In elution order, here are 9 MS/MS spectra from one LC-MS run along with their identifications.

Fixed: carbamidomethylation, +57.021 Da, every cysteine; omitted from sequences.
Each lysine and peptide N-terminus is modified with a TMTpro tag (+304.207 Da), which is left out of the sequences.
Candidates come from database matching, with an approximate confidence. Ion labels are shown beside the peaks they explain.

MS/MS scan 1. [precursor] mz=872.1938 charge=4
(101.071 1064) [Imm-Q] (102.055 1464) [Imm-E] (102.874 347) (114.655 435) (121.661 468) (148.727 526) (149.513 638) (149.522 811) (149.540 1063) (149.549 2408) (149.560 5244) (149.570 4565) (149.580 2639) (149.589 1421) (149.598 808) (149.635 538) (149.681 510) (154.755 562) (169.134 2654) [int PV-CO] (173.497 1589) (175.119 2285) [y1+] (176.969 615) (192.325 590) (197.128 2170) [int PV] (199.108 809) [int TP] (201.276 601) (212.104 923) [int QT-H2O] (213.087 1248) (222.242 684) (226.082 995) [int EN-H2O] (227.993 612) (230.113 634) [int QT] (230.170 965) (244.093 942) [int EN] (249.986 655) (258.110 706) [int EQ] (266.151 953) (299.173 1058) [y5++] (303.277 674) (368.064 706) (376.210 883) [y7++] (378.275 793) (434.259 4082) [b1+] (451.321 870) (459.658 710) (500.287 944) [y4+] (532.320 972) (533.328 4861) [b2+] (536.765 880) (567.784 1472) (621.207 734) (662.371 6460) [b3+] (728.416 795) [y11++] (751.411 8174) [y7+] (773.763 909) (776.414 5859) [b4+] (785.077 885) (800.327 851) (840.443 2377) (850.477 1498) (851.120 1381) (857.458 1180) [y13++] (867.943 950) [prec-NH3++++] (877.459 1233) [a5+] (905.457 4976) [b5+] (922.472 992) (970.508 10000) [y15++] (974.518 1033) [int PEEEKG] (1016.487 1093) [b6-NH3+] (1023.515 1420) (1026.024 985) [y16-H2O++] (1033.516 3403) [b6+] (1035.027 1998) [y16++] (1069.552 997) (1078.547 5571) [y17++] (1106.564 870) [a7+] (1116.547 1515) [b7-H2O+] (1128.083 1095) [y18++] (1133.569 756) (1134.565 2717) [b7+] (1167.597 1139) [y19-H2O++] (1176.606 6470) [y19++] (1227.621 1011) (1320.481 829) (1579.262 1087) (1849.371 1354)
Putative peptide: EVENEQTPVSEPEEEKGSQPGPPVER
Certainty: 99%
Other possibilities: none close
Measured neutral mass: 3484.746 Da

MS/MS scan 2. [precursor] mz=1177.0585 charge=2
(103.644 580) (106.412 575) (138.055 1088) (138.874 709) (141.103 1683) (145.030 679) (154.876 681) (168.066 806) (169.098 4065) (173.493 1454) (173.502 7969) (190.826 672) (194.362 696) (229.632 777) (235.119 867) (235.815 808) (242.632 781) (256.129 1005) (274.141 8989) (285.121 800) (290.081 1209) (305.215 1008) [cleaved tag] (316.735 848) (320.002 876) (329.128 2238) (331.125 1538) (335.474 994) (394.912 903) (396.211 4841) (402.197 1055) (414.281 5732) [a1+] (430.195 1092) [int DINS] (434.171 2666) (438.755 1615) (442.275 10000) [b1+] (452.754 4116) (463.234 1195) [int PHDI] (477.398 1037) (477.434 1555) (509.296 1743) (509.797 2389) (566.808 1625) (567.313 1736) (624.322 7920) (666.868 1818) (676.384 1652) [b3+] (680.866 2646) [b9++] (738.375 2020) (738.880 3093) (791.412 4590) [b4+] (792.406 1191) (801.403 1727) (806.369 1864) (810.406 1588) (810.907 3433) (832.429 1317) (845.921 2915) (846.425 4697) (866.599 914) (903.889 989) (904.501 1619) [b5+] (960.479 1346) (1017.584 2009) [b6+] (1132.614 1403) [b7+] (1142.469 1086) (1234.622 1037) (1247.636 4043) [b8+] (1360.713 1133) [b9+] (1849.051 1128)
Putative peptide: HPHDIIDDINSWCSGVPS
Certainty: 90%
Other possibilities: none close
Measured neutral mass: 2352.102 Da

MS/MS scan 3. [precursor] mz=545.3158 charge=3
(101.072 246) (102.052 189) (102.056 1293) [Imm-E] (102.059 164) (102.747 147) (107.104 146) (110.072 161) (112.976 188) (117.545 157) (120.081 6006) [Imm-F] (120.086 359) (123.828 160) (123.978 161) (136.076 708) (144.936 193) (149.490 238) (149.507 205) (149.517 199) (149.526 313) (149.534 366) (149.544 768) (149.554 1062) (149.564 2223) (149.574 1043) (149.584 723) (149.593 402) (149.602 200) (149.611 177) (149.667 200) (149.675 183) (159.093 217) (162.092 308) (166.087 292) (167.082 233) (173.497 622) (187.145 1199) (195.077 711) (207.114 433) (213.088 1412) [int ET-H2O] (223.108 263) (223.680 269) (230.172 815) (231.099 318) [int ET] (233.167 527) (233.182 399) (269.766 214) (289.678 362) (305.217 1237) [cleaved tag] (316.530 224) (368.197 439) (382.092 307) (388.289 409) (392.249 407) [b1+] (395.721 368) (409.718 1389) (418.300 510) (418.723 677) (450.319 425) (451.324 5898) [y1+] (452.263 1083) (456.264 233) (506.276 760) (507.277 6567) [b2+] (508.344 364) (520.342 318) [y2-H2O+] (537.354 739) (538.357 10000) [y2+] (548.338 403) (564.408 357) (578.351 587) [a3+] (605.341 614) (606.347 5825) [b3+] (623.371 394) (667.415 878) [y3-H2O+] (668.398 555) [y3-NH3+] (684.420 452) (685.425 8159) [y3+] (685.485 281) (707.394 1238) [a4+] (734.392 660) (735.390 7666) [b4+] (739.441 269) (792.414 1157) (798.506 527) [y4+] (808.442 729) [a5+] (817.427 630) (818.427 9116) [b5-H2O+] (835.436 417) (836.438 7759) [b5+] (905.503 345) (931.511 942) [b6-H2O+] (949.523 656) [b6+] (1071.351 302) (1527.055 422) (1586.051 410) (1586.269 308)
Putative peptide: SDVETIFSK
Certainty: 99%
Other possibilities: none close
Measured neutral mass: 1632.926 Da

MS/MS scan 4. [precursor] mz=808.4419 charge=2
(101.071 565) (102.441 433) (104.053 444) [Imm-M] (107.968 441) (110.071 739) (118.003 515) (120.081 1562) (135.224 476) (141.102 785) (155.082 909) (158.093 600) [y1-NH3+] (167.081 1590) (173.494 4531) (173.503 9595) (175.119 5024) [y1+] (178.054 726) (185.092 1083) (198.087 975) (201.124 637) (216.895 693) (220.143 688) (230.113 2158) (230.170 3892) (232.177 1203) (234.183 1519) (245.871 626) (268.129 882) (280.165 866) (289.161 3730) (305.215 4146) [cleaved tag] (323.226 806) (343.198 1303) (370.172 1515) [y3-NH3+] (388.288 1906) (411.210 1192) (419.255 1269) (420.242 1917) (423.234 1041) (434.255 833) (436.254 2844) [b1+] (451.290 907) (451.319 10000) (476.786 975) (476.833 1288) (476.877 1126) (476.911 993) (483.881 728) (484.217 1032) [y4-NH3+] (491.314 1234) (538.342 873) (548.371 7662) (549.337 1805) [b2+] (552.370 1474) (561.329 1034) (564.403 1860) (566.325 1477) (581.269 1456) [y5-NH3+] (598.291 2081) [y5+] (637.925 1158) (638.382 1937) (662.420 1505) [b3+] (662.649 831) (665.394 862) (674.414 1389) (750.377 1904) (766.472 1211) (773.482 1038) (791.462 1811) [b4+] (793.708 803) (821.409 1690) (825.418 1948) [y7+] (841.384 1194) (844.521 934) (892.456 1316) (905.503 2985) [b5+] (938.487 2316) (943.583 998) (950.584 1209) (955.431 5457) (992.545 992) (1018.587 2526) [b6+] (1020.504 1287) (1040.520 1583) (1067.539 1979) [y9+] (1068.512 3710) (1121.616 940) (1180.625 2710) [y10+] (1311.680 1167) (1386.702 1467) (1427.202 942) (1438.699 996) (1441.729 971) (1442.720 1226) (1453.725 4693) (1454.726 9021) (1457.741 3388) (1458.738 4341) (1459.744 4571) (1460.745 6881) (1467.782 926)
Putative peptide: MILENIPNPDR
Certainty: 99%
Other possibilities: none close
Measured neutral mass: 1614.869 Da

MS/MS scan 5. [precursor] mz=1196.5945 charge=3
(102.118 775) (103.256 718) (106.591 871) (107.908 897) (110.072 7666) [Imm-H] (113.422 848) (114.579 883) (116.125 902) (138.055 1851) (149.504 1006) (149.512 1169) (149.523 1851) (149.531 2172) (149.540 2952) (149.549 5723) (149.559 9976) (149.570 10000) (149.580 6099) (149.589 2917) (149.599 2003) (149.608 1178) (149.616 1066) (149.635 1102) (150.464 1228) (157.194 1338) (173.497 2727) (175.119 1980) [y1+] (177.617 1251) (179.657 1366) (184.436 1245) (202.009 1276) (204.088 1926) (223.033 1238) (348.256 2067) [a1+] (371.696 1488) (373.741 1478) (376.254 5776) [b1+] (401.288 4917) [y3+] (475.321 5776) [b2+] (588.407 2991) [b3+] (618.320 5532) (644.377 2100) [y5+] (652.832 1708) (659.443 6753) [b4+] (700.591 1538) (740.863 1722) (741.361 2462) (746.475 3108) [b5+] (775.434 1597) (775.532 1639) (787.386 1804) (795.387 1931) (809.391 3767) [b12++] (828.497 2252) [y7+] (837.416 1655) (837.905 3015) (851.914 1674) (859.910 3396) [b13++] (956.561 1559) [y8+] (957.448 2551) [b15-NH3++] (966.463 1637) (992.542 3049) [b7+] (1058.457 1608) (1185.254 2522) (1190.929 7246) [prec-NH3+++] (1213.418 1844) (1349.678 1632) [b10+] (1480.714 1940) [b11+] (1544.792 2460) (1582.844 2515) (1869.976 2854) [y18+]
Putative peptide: AVLASMDNENMHTPDIGGQGTTSQAIQDIIR
Certainty: 99%
Other possibilities: none close
Measured neutral mass: 3586.762 Da

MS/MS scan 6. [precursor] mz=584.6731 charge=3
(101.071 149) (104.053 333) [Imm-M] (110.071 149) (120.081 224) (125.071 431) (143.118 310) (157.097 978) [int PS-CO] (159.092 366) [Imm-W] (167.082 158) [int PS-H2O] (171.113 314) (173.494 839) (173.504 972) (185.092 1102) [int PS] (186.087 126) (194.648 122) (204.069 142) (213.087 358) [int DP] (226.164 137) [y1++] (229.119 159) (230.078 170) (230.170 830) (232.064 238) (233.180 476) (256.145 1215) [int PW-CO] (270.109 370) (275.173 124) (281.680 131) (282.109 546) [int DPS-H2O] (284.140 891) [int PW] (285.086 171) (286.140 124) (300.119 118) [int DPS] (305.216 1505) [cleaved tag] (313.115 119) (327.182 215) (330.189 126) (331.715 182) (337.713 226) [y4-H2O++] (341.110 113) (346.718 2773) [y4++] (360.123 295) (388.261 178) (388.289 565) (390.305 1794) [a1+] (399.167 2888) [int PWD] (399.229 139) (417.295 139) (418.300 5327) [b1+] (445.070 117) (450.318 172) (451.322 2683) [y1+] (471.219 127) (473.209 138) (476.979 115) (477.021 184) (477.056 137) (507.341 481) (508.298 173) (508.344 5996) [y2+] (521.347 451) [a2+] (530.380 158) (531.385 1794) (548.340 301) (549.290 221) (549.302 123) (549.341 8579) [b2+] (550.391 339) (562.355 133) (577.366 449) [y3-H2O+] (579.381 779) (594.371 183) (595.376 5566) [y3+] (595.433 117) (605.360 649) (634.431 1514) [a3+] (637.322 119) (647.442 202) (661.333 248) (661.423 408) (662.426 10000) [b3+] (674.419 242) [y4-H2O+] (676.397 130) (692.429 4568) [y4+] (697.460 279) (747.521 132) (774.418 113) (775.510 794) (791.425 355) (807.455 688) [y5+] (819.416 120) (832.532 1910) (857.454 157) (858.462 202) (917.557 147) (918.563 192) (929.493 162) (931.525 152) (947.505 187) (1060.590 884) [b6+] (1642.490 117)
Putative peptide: IMLPWDPSGK
Certainty: 99%
Other possibilities: none close
Measured neutral mass: 1750.997 Da

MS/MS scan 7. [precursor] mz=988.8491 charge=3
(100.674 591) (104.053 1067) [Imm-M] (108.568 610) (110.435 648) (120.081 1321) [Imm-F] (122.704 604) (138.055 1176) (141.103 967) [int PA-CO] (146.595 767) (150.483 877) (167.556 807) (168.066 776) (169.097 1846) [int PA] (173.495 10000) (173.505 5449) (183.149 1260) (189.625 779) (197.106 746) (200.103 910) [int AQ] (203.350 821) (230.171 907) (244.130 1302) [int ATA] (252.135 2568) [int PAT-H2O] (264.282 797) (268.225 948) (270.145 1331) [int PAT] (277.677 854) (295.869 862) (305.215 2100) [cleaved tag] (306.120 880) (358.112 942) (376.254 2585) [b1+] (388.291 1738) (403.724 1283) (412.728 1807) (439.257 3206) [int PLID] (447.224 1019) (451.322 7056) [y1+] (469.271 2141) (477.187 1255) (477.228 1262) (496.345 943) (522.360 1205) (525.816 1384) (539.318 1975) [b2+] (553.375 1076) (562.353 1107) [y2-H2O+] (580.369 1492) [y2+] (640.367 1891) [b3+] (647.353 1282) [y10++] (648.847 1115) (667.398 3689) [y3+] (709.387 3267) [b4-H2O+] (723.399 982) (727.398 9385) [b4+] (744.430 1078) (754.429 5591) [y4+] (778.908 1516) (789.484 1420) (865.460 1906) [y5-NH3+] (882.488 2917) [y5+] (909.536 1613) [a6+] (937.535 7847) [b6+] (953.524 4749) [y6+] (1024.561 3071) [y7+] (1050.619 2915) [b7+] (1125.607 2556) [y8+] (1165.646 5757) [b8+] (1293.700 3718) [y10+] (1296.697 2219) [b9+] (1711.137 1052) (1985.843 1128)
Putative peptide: AYTSPLIDMFNNPATAAQSSEK
Certainty: 99%
Other possibilities: none close
Measured neutral mass: 2963.525 Da

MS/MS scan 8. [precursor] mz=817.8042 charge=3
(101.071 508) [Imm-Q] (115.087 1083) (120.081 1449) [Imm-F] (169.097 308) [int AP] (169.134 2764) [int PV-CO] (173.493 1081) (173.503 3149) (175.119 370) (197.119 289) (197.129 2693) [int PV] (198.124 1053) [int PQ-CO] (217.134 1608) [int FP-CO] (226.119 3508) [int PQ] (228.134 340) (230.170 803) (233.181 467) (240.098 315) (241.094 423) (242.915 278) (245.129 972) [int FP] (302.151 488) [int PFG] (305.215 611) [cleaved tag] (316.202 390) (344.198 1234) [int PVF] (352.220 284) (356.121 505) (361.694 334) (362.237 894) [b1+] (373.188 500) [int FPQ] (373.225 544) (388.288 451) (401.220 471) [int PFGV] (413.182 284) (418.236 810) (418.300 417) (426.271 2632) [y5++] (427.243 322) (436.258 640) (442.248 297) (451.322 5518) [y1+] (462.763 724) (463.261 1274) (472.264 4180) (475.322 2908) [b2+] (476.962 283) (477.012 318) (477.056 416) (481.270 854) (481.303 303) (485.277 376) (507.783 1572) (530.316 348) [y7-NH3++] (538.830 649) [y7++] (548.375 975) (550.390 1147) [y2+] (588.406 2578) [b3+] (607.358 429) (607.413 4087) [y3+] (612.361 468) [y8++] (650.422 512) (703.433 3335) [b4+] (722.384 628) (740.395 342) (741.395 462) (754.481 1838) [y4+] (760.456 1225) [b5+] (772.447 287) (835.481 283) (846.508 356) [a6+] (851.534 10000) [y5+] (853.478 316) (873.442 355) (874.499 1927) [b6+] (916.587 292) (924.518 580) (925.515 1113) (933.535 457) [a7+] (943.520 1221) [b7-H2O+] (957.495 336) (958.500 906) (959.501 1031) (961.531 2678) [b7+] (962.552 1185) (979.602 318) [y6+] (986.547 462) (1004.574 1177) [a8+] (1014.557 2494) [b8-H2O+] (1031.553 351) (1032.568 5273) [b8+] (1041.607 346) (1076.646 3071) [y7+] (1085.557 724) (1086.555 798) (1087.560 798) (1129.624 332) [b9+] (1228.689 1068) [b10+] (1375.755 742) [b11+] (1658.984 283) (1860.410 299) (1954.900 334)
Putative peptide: GILDGNSAPVFPQPFGVK
Certainty: 99%
Other possibilities: none close
Measured neutral mass: 2450.391 Da
Likely also present: SNFSLAILNVGAPAAGMNAAVR, charge 3, m/z 816.78; its peaks: y1+ 175.119, b4+ 740.395, b5+ 853.478, b6+ 924.518, y10+ 957.495, y12+ 1085.557

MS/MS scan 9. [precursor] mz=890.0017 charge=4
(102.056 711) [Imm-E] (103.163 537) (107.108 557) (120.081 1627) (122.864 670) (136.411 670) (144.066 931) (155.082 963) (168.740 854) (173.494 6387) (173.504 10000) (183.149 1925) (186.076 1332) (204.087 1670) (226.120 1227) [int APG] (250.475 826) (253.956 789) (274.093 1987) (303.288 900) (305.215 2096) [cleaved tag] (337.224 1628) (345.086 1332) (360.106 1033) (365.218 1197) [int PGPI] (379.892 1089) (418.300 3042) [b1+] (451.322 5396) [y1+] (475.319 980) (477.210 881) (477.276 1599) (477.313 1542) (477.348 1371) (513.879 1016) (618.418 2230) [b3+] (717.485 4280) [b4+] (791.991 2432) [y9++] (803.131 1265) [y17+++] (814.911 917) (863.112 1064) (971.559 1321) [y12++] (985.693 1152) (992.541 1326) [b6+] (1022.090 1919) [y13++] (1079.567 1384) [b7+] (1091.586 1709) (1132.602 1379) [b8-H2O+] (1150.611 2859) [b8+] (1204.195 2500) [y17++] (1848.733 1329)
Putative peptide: LSLVCDSAPGPITMDLTGDLEALKK
Certainty: 90%
Other possibilities: none close
Measured neutral mass: 3555.978 Da

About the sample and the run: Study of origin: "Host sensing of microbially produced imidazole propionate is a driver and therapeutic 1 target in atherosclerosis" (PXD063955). Organism(s): Mus musculus. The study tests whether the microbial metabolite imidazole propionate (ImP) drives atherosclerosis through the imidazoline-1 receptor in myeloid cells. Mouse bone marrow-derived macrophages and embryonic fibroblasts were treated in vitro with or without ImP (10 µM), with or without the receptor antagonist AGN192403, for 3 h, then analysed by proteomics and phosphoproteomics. Digestion protease: trypsin. Mass spectrometer Orbitrap Fusion, fragmentation HCD.